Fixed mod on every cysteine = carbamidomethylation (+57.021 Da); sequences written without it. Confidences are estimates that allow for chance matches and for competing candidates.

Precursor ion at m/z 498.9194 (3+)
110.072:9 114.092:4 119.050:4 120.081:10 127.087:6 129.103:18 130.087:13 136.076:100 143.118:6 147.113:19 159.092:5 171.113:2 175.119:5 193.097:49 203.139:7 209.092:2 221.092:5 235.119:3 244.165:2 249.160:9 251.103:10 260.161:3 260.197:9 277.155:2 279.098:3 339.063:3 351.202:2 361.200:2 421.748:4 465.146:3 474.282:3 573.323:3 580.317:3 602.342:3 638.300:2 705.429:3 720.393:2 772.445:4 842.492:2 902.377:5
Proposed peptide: GYDYGPHFQGILK 0.99
Modifications: none
Error: +4.0 ppm
Explained intensity: 77%
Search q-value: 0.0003
Protein match: Fatty acid synthase (FASN, F7DDN1)
Protein's organism: Equus caballus
Observed mass: 1493.736 Da
Peak identities: imm. Y (136.076); a2 (193.097); y1 (147.113); y1-18 (129.103); y1-17 (130.087); imm. F (120.081); int(YD-28) (251.103); imm. H (110.072); y2 (260.197); int(GI-28) (143.118); b2 (221.092); y7^2+ (421.748); int(YD) (279.098); y6 (705.429); y10^2+ (580.317); int(PH) (235.119); int(GI) (171.113); y7 (842.492)

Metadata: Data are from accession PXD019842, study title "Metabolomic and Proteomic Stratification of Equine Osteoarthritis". The sample was sourced from Equus caballus. For digestion, trypsin was used. Analysis was carried out on Q Exactive.